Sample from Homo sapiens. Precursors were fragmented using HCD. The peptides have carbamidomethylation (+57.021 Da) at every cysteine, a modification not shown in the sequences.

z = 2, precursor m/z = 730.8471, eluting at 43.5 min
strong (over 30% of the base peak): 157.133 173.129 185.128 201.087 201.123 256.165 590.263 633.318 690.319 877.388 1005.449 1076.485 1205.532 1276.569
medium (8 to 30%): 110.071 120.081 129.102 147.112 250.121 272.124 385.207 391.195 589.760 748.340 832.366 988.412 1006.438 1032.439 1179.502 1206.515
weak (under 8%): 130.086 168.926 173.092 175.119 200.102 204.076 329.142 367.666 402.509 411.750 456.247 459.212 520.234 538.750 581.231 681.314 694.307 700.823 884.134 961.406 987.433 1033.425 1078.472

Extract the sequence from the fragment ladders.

For the precursor at m/z 730.8471 in charge state 2+, the neutral mass is 1459.680 Da.

y fragments, read from the C-terminus, starting with one water and one proton (19.018):
y1 175.119: +156.101 = R
y3 391.195: +216.076 = maybe D + T, or E + S; order not shown
y4 520.234: +129.039 = E
y5 633.318: +113.084 = L/I
y6 748.340: +115.022 = D
y7 877.388: +129.048 = E
y8 1005.449: +128.061 = Q
y9 1076.485: +71.036 = A
y10 1205.532: +129.047 = E
y11 1276.569: +71.037 = A
Delta mass, final y ion to intact peptide (MH+): 184.12 = maybe A + L/I; order not shown

b ions: N-terminus first, starting mass one proton (1.007):
b2 185.128: +184.121 = maybe A + L/I; order not shown
b3 256.165: +71.037 = A
b4 385.207: +129.042 = E
b5 456.247: +71.040 = A

From these steps alone: [gap 184.121]AEAQEDLE[gap 216.076]R. L stands for leucine or isoleucine, which have the same mass.

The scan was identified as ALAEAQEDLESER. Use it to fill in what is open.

- AL: calculated 184.121, observed 184.121
- SE: calculated 216.075, observed 216.076
Total: 1459.679 Da calculated, 1459.680 Da from the precursor.

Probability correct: 0.99
Interpreted peaks: 185.13 = b2 | 157.13 = a2 | 1076.49 = y9 | 877.39 = y7 | 1005.45 = y8 | 1276.57 = y11 | 1205.53 = y10 | 256.17 = b3 | 201.09 = internal AE | 633.32 = y5 | 272.12 = internal AEA | 391.20 = y3 | 748.34 = y6 | 385.21 = b4 | 988.41 = y8-NH3 | 175.12 = y1 | 200.10 = internal AQ | 520.23 = y4 | 538.75 = y9 2+ | 987.43 = y8-H2O | 173.09 = internal AE-CO | 456.25 = b5 | 459.21 = internal LESE